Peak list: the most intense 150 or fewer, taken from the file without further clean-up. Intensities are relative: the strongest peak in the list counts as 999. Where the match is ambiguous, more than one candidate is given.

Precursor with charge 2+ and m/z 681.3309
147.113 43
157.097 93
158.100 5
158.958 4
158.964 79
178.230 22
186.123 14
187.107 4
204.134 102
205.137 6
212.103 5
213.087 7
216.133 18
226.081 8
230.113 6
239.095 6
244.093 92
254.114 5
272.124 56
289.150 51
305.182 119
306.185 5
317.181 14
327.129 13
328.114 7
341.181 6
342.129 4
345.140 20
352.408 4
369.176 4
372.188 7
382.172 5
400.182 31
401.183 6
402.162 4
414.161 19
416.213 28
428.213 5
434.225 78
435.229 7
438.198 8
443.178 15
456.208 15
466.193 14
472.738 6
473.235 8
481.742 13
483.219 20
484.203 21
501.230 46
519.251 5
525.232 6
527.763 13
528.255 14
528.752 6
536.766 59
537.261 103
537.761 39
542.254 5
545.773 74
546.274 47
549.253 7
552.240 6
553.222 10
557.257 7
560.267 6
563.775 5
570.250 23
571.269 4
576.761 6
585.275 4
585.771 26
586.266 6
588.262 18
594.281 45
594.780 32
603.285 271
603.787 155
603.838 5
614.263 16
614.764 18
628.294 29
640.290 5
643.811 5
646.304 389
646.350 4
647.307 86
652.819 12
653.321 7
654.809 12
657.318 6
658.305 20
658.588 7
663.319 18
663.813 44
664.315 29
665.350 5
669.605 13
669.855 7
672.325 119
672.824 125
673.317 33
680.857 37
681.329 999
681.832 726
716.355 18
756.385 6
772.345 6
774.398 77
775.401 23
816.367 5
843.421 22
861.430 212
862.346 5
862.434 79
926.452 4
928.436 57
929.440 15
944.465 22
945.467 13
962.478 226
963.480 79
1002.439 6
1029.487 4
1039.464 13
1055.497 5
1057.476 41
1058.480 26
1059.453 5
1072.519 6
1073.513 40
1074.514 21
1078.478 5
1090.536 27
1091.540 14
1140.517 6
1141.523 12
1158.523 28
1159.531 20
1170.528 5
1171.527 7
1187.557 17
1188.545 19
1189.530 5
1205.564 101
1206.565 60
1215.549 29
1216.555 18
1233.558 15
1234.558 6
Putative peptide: GVDQTSKPDETGK
Posterior probability: 99%
Matched intensity: 89%
Taxon: Mus musculus
Measured neutral mass: 1360.647 Da
Assignments: y1 147.11, b2 157.10, b2 isotope 158.10, y2-H2O 186.12, y2-NH3 187.11, y2 204.13, y2 isotope 205.14, internal QT-H2O 212.10, internal PD 213.09, internal SK 216.13, internal QT 230.11, internal DQ 244.09, b3-H2O 254.11, b3 272.12, y3 305.18, y3 isotope 306.19, internal TSK 317.18, internal DQT-H2O 327.13, internal KPD 341.18, internal PDE 342.13, internal DQT 345.14, a4 372.19, b4-H2O 382.17, b4 400.18, b4 isotope 401.18, y4-H2O 416.21, internal SKPD 428.21, y4 434.23, y4 isotope 435.23, internal PDET 443.18, b9-NH3++ 456.21, y9-H2O++ 472.74, a5 473.24, y9++ 481.74, b5-H2O 483.22, b5-NH3 484.20, b5 501.23, y10-H2O++ 536.77, y10-NH3++ 537.26, y10-NH3++ isotope 537.76, y10++ 545.77, y10++ isotope 546.27, y5 549.25, a6 560.27, b6-H2O 570.25, b6 588.26, y11-H2O++ 594.28, y11-H2O++ isotope 594.78, y11++ 603.29, y11++ isotope 603.79, y6-H2O 628.29, y12-H2O++ 643.81, y6 646.30, y6 isotope 647.31, y12++ 652.82, y12++ isotope 653.32, precursor-H2O++ 672.33, precursor-NH3++ 672.82, precursor++ 681.33, precursor++ isotope 681.83, b7 716.36, y7-H2O 756.39, y7 774.40, y7 isotope 775.40, y8-H2O 843.42, y8 861.43, y8 isotope 862.43, b9 928.44, b9 isotope 929.44, y9-H2O 944.47, y9-H2O isotope 945.47, y9 962.48, y9 isotope 963.48, a10 1029.49, b10-H2O 1039.46, b10 1057.48, b10 isotope 1058.48, y10-H2O 1072.52, y10-NH3 1073.51, y10-NH3 isotope 1074.51, y10 1090.54, y10 isotope 1091.54, b11-H2O 1140.52, b11 1158.52, b11 isotope 1159.53, y11-H2O 1187.56, y11-NH3 1188.55, y11 1205.56, y11 isotope 1206.57, b12 1215.55, b12 isotope 1216.56

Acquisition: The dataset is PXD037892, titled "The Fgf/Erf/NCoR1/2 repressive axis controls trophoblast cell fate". The sample under study is from Mus musculus. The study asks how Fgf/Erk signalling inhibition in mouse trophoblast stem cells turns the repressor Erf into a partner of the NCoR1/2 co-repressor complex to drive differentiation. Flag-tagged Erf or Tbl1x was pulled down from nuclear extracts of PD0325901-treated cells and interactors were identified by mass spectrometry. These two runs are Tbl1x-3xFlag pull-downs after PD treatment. Recorded for this sample: strain: TSGFP trophoblast stem cell line; material: trophoblast stem cells; genotype: Tbl1x-3xFlag overexpression; treatment: PD0325901; dose: 3 µM; extract: anti-FLAG co-immunoprecipitation of nuclear extract, on-bead digest; method: Orbitrap Fusion Lumos. The proteins had been digested by trypsin. Fragmentation by HCD.